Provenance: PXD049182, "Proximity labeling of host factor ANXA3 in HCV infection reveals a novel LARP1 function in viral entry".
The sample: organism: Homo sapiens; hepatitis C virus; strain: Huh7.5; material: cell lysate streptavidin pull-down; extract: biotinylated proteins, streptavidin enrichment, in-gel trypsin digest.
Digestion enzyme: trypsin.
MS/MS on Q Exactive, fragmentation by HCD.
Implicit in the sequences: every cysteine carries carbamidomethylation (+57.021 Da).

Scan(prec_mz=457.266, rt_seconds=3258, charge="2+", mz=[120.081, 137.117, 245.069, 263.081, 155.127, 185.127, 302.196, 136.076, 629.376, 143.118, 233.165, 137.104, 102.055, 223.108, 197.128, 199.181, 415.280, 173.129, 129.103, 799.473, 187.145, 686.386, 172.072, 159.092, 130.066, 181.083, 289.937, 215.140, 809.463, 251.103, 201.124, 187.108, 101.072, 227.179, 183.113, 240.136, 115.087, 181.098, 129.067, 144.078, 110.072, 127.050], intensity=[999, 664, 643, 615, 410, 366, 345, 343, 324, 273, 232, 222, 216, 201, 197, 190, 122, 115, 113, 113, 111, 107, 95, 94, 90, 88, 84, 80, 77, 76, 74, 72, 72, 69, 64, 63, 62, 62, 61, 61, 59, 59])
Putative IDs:
- NGLDVLFK[+8.0142] (almost certain)
Elemental formula: C36[13C]6H68N8[15N]2O12; Bonds covered: 5 of 7; Protein: Mitochondrial 2-oxoglutarate/malate carrier protein (SLC25A11, Q02978); Measured neutral mass: 912.517 Da; Order not shown by the fragments: N1-G2, D4-V5
Interpreted peaks: imm F (120.081); y1-18 (137.117); a2 (144.078); y1 (155.127); b2 (172.072); y2 (302.196); y3 (415.280); y5 (629.376)